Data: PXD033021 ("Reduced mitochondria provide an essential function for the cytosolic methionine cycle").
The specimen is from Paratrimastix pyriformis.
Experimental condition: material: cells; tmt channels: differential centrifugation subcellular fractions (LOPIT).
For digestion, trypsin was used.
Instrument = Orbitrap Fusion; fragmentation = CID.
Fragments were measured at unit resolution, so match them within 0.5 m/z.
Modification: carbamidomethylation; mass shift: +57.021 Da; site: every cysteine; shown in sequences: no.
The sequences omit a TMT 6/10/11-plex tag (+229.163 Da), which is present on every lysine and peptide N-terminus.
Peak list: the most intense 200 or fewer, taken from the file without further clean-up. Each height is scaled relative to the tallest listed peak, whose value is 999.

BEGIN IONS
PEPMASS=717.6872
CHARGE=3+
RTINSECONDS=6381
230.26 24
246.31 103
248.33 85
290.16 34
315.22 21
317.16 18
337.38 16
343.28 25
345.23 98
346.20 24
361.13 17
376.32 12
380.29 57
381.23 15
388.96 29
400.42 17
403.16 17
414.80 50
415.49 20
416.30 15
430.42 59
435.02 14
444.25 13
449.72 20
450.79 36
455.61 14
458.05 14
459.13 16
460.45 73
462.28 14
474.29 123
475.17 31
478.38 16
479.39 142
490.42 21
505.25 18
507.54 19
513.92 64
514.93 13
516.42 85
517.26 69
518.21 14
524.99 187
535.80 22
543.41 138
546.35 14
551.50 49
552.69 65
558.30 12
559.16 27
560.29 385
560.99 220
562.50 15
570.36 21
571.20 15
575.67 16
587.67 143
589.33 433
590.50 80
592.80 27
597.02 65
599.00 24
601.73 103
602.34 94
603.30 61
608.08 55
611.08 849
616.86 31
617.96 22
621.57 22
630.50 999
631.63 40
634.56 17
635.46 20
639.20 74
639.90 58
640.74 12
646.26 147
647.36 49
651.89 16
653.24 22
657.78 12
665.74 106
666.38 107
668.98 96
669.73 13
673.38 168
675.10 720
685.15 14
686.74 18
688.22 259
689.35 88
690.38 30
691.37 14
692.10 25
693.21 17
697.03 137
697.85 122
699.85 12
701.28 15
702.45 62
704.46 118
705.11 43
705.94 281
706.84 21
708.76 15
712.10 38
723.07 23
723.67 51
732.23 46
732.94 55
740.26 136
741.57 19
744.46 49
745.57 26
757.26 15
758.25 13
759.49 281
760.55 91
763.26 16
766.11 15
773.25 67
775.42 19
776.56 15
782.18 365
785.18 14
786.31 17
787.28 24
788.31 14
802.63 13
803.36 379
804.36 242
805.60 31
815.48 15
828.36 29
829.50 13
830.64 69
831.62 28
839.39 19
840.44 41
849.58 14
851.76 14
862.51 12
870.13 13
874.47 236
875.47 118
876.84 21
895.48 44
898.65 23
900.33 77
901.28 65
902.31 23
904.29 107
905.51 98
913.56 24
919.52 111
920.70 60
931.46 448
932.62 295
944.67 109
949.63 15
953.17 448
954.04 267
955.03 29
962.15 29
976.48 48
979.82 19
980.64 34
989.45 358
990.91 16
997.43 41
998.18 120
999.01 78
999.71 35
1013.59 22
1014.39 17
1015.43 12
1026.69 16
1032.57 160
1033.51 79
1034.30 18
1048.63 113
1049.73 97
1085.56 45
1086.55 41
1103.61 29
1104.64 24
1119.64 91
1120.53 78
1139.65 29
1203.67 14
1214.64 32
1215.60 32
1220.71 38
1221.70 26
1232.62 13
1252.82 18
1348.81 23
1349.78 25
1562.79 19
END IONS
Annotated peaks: y2 (246.31); y3 (345.23); y4 (474.29); y5 (589.33); y7 (803.36); y8 (874.47); y9 (931.46); y10 (1032.57); y11 (1103.61); y12 2+ (616.86); y13 2+ (697.03); b2 (430.42); b4 (646.26); b5 (759.49); b6 (919.52); b7 (1048.63); b7 2+ (524.99); b8 (1119.64); b8 2+ (560.29); b9 (1220.71); b9 2+ (611.08); b11 (1348.81); b11 2+ (675.10); b13 2+ (782.18); b15 2+ (904.29); b16 2+ (953.17); b17 2+ (989.45); y11-H2O (1085.56); y11-H2O 2+ (543.41); b9-H2O 2+ (601.73); b10-H2O 2+ (630.50); b16-H2O 2+ (944.67); y4 13C (475.17); y5 13C (590.50); b4 13C (647.36); b5 13C (760.55); y7 13C (804.36); y8 13C (875.47); b6 13C (920.70); y9 13C (932.62); y10 13C (1033.51); y11 13C (1104.64); b8 13C (1120.53); b9 13C (1221.70)
Interpretation: SISELCEATGADVDEVAR 99%
Precursor error: +1.6 ppm
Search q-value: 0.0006
Observed mass: 2150.040 Da
Stretches of unproven order: S1-I2, S3-E4, D12-V13